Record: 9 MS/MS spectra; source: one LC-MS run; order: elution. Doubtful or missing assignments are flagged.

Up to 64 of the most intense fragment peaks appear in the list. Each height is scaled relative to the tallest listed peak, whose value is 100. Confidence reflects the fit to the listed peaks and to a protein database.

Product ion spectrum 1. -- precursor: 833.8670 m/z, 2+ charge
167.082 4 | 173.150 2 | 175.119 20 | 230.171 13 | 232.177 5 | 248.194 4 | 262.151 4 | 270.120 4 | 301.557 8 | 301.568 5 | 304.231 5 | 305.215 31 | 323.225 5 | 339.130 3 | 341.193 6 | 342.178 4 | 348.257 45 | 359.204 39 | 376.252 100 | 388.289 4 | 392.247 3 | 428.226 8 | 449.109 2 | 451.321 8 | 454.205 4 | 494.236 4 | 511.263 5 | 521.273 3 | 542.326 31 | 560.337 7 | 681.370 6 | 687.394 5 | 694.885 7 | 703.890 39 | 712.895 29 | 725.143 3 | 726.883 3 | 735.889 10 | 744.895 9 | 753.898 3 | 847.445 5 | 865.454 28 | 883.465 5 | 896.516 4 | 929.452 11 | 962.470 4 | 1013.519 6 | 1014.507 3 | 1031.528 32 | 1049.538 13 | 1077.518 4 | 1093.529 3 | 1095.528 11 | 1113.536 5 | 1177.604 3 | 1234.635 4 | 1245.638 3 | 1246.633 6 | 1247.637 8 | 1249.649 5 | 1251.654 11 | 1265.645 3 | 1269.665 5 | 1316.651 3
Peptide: (tmtpro)-APS(ph)PSGLM(ox)S(ph)PSR
Probability: 95%
Lower-ranked matches: (tmtpro)-APSPS(ph)GLM(ox)S(ph)PSR (confidence 5%)
The peaks do not settle the modification site.
Identified fragments (best match): 376.252 = b1; 348.257 = a1; 359.204 = y3; 305.215 = tag ion; 542.326 = b3-H3PO4; 175.119 = y1; 929.452 = y9-H3PO4; 428.226 = y4-H3PO4; 341.193 = y3-H2O; 342.178 = y3-NH3; 896.516 = b7-H3PO4; 262.151 = y2

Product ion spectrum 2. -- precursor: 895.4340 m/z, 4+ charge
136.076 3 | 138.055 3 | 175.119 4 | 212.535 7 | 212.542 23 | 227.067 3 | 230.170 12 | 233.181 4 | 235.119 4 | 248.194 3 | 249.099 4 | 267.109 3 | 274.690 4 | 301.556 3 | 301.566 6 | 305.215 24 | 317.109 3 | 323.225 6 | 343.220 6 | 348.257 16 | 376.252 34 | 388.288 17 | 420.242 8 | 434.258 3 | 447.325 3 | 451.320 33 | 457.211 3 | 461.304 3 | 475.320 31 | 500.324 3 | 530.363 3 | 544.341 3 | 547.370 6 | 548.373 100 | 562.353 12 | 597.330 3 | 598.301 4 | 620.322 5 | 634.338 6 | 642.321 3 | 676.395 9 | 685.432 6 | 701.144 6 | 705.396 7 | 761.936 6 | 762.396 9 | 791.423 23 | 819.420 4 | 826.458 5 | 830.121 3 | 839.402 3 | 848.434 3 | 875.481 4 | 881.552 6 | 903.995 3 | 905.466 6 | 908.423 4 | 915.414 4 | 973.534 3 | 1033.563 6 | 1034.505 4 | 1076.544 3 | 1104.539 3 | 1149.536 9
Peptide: (tmtpro)-AVSNDNEDTNGDGVHEITSRDS(ph)PVHPK(tmtpro)
Probability: 65%
Lower-ranked matches: (tmtpro)-AVSNDNEDTNGDGVHEITS(ph)RDSPVHPK(tmtpro) (confidence 20%); (tmtpro)-AVSNDNEDTNGDGVHEIT(ph)SRDSPVHPK(tmtpro) (confidence 15%)
The peaks do not settle the modification site.
Identified fragments (best match): 548.373 = y2; 376.252 = b1; 451.320 = y1; 475.320 = b2; 305.215 = tag ion; 791.423 = b5; 348.257 = a1; 562.353 = b3; 676.395 = b4; 1149.536 = b8; 705.396 = y10-H3PO4^2; 881.552 = y5; 685.432 = y3; 905.466 = b6; 343.220 = y3^2; 761.936 = y11-H3PO4^2; 826.458 = y12-H3PO4^2; 274.690 = y2^2; 1034.505 = b7; 235.119 = int. HP; 915.414 = b15^2; 249.099 = int. HE-H2O; 544.341 = b3-H2O; 530.363 = y2-H2O; 267.109 = int. HE; 317.109 = int. SND; 447.325 = a2

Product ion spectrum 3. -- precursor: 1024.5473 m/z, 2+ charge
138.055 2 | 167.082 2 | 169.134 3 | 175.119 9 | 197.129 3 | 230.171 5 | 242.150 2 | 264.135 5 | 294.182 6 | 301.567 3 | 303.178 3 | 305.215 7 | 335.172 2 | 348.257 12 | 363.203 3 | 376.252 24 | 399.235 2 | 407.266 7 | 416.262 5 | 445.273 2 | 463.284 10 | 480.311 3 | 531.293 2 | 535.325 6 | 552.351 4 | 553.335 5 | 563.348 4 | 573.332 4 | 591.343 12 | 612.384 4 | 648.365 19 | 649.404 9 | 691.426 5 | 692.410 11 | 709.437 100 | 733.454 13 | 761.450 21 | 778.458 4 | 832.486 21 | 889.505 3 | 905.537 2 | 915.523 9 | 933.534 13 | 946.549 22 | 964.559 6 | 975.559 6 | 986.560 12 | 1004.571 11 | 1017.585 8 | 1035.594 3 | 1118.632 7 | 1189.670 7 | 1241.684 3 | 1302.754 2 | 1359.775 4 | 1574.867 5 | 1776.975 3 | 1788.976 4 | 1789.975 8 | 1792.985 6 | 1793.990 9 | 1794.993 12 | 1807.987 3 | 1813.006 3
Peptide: (tmtpro)-ASQGLATAPAS(ph)PPVLQR
Probability: 99%
Identified fragments: 709.437 = y6; 376.252 = b1; 946.549 = y9-H3PO4; 761.450 = b5; 832.486 = b6; 648.365 = b4; 933.534 = b7; 733.454 = a5; 986.560 = b8-H2O; 591.343 = b3; 348.257 = a1; 692.410 = y6-NH3; 1004.571 = b8; 463.284 = b2; 915.523 = b7-H2O; 175.119 = y1; 1017.585 = y10-H3PO4; 305.215 = tag ion; 1189.670 = y12-H3PO4; 407.266 = int. PPVL; 1118.632 = y11-H3PO4; 975.559 = parent-H3PO4^2; 535.325 = int. PPVLQ; 294.182 = int. PPV; 1574.867 = y16-H3PO4; 416.262 = y3; 1359.775 = y14-H3PO4; 573.332 = b3-H2O; 563.348 = a3; 778.458 = y7-H3PO4; 612.384 = y5; 303.178 = y2; 197.129 = int. PV; 1241.684 = b11-H3PO4; 169.134 = int. PV-CO; 242.150 = int. LQ; 1302.754 = y13-H3PO4; 905.537 = a7; 445.273 = b2-H2O; 399.235 = y3-NH3

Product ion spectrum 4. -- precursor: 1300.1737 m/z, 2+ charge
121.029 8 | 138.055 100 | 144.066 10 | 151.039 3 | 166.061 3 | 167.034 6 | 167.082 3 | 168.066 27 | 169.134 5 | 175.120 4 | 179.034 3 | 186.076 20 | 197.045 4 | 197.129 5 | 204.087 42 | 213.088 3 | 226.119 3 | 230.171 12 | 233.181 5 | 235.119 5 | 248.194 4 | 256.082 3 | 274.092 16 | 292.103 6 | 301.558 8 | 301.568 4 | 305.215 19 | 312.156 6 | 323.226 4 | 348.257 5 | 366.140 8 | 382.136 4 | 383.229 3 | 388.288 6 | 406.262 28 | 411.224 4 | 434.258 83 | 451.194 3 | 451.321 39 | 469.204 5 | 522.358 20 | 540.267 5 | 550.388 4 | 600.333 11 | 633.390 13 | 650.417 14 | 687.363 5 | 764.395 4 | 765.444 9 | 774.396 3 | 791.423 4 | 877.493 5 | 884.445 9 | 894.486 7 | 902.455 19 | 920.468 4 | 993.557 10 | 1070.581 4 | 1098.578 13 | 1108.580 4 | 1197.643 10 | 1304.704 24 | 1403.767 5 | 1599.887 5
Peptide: (tmtpro)-EPSSS(ph)QPVVPVDVEDQAK(tmtpro)
Probability: 35%
Lower-ranked matches: (tmtpro)-EPSS(ph)SQPVVPVDVEDQAK(tmtpro) (confidence 30%); (tmtpro)-EPS(ph)SSQPVVPVDVEDQAK(tmtpro) (confidence 25%)
The peaks do not settle the modification site.
Identified fragments (best match): 434.258 = b1; 451.321 = y1; 406.262 = a1; 1304.704 = y9; 522.358 = y2; 305.215 = tag ion; 902.455 = b6-H3PO4; 650.417 = y3; 1098.578 = b8-H3PO4; 633.390 = y3-NH3; 600.333 = b3-H2O; 1197.643 = b9-H3PO4; 993.557 = y6; 765.444 = y4; 894.486 = y5; 312.156 = int. PVD; 1403.767 = y10; 687.363 = b4-H2O; 197.129 = int. PV; 540.267 = int. PVDVE; 169.134 = int. PV-CO; 1599.887 = y12; 1108.580 = y7; 411.224 = int. VPVD; 226.119 = int. QP; 774.396 = b5-H3PO4

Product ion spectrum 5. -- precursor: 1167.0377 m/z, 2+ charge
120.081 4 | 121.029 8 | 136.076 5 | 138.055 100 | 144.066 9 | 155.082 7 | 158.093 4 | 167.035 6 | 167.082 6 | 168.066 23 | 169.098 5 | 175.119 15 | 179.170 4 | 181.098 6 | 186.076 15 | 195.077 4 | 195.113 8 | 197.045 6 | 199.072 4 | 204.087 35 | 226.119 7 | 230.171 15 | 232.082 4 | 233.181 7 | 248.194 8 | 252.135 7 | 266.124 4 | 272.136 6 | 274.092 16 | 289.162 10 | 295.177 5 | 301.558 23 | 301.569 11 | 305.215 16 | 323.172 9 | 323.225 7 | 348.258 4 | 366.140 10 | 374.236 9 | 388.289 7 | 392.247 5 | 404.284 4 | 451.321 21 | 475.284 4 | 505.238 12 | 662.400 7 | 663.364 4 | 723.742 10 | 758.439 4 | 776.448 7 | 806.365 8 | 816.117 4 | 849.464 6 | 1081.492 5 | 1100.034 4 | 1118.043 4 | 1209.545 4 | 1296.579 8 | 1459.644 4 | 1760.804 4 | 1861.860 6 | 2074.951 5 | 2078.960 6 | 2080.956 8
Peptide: (tmtpro)-S(ph)TSTLYSQFQTAESENR
Probability: 75%
Lower-ranked matches: (tmtpro)-ST(ph)STLYSQFQTAESENR (confidence 15%)
The peaks do not settle the modification site.
Identified fragments (best match): 305.215 = tag ion; 175.119 = y1; 505.238 = y4; 289.162 = y2; 1296.579 = y11; 806.365 = y7; 776.448 = b5-H3PO4; 272.136 = y2-NH3; 1861.860 = y16; 1081.492 = y9; 136.076 = imm Y; 475.284 = b2-H3PO4; 1209.545 = y10; 1459.644 = y12; 158.093 = y1-NH3; 1118.043 = parent-H3PO4^2; 1760.804 = y15; 120.081 = imm F; 663.364 = b4-H3PO4

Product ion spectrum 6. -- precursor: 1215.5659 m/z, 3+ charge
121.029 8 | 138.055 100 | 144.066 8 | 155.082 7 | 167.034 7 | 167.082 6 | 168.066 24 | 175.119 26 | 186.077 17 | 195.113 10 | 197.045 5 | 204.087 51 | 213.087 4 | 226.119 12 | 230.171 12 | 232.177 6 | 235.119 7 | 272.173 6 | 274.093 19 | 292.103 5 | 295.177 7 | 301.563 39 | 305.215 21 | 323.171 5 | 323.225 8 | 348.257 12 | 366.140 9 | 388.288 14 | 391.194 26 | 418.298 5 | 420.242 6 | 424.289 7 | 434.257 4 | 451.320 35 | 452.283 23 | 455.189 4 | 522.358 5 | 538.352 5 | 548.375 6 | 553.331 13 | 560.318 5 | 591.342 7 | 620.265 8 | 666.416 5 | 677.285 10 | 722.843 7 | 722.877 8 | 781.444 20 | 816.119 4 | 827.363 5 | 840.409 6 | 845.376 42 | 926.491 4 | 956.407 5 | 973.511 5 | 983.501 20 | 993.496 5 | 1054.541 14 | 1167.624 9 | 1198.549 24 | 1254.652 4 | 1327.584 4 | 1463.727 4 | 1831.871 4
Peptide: (tmtpro)-FTIDSDAISAS(ph)S(ph)PEK(tmtpro)EPQQPAGGGDTDR
Probability: 85%
Lower-ranked matches: (tmtpro)-FTIDSDAIS(ph)ASS(ph)PEK(tmtpro)EPQQPAGGGDTDR (confidence 10%)
The peaks do not settle the modification site.
Identified fragments (best match): 845.376 = y9; 175.119 = y1; 391.194 = y3; 1198.549 = y12; 452.283 = b1; 305.215 = tag ion; 781.444 = b4; 983.501 = b6; 1054.541 = b7; 553.331 = b2; 226.119 = int. PAG; 677.285 = y7; 1167.624 = b8; 620.265 = y6; 424.289 = a1; 993.496 = y16^2; 956.407 = y10-NH3; 666.416 = b3; 827.363 = y9-H2O; 1254.652 = b9; 1327.584 = y13; 455.189 = int. PAGGGD

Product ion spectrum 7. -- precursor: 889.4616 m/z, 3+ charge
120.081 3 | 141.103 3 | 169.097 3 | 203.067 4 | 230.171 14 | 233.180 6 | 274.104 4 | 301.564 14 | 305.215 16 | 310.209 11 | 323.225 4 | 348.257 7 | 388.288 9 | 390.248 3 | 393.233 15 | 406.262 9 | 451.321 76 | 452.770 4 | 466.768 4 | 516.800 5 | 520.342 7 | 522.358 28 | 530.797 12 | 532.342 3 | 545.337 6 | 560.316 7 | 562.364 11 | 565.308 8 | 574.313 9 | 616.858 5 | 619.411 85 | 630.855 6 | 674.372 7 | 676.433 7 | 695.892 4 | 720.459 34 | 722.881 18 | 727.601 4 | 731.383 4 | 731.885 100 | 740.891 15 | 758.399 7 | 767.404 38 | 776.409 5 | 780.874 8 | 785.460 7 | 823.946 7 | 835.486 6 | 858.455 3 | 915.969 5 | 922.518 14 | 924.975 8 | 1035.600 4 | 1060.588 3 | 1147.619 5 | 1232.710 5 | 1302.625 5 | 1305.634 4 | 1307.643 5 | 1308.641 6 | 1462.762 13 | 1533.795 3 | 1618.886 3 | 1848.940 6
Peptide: (tmtpro)-TRPGS(ph)FQSLSDALSDTPAK(tmtpro)
Probability: 99%
Identified fragments: 731.885 = b11-H3PO4^2; 619.411 = y3; 451.321 = y1; 767.404 = b12-H3PO4^2; 720.459 = y4; 522.358 = y2; 305.215 = tag ion; 393.233 = b5-H3PO4^2; 922.518 = y6; 1462.762 = b11-H3PO4; 530.797 = b7-H3PO4^2; 310.209 = y3^2; 562.364 = b2; 574.313 = b8-H3PO4^2; 406.262 = b1; 924.975 = b15-H3PO4^2; 780.874 = b11^2; 674.372 = b10-H3PO4^2; 785.460 = b5-H3PO4; 823.946 = b13-H3PO4^2; 1848.940 = b15-H3PO4; 835.486 = y5; 545.337 = b2-NH3; 630.855 = b9-H3PO4^2; 1147.619 = b8-H3PO4; 203.067 = int. SD; 274.104 = int. SDA; 466.768 = b6-H3PO4^2; 1035.600 = y7; 1060.588 = b7-H3PO4; 1533.795 = b12-H3PO4; 169.097 = int. PA; 120.081 = imm F; 141.103 = int. PA-CO

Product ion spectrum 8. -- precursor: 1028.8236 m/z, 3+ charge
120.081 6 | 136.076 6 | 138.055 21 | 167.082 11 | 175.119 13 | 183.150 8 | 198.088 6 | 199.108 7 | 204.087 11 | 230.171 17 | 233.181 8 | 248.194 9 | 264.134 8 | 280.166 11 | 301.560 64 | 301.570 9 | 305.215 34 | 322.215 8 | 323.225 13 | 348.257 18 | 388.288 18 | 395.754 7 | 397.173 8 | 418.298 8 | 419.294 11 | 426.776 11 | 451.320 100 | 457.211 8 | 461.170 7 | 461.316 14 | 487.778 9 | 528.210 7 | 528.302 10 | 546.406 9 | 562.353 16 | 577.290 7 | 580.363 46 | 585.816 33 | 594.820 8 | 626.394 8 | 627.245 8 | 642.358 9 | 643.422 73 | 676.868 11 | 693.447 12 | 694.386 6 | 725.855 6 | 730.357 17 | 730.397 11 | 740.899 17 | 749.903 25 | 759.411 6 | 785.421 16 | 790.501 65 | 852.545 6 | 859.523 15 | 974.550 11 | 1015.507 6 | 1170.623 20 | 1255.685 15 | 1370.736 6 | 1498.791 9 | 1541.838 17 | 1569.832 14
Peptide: (tmtpro)-RLS(ph)PWEDLSQAPTM(ox)DS(ph)PLEK(tmtpro)
Probability: 99%
Identified fragments: 451.320 = y1; 643.422 = b3-H3PO4; 790.501 = y4; 580.363 = y2; 305.215 = tag ion; 585.816 = b7-H3PO4^2; 749.903 = b10-H3PO4^2; 1170.623 = b7-H3PO4; 785.421 = b11-H3PO4^2; 562.353 = y2-H2O; 859.523 = y5-H3PO4; 461.316 = b1; 1569.832 = b11-H3PO4; 693.447 = y3; 974.550 = y6-H3PO4; 528.302 = b6-H3PO4^2; 487.778 = y6-H3PO4^2; 546.406 = a2; 642.358 = b8-H3PO4^2; 1498.791 = b10-H3PO4; 322.215 = b3-H3PO4^2; 577.290 = b6^2; 461.170 = int. PTM(ox)D; 528.210 = int. PWED; 199.108 = int. PT; 395.754 = y4^2; 1370.736 = b9-H3PO4; 1015.507 = b15-H3PO4^2; 725.855 = b9-H2O^2

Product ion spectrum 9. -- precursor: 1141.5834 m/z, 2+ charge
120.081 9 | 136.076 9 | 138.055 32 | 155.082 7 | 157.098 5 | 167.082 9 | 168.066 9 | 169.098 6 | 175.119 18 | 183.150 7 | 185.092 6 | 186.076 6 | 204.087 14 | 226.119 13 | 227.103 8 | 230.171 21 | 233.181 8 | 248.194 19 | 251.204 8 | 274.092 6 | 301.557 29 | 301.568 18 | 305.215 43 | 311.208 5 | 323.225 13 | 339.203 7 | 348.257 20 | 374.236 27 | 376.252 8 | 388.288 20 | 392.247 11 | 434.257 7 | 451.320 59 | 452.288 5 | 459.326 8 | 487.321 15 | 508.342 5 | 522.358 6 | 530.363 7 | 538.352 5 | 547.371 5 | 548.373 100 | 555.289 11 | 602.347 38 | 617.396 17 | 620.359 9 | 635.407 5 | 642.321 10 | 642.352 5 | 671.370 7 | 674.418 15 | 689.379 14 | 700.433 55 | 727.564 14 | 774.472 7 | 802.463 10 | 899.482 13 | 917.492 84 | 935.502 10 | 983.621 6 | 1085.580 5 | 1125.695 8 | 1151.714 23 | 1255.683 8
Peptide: (tmtpro)-S(ph)LDSLDPAGLLTS(ph)PK(tmtpro)
Probability: 45%
Lower-ranked matches: (tmtpro)-SLDS(ph)LDPAGLLTS(ph)PK(tmtpro) (confidence 30%); (tmtpro)-S(ph)LDSLDPAGLLT(ph)SPK(tmtpro) (confidence 10%); (tmtpro)-SLDS(ph)LDPAGLLT(ph)SPK(tmtpro) (confidence 10%)
The peaks do not settle the modification site.
Identified fragments (best match): 548.373 = y2; 917.492 = b6-H3PO4; 451.320 = y1; 305.215 = tag ion; 602.347 = b3-H3PO4; 617.396 = y3-H3PO4; 487.321 = b2-H3PO4; 689.379 = b4-H3PO4; 226.119 = int. PAG; 802.463 = b5-H3PO4; 1255.683 = b10-H3PO4; 339.203 = int. PAGL; 530.363 = y2-H2O; 452.288 = int. PAGLL; 1085.580 = b8-H3PO4

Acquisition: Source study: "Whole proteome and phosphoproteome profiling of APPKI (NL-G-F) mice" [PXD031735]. Organism of origin: Mus musculus. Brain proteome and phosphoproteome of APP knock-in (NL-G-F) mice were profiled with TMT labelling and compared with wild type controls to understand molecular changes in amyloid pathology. Conditions of this sample: material: brain. Proteins were cut into peptides with trypsin. These are HCD spectra acquired on Q Exactive HF.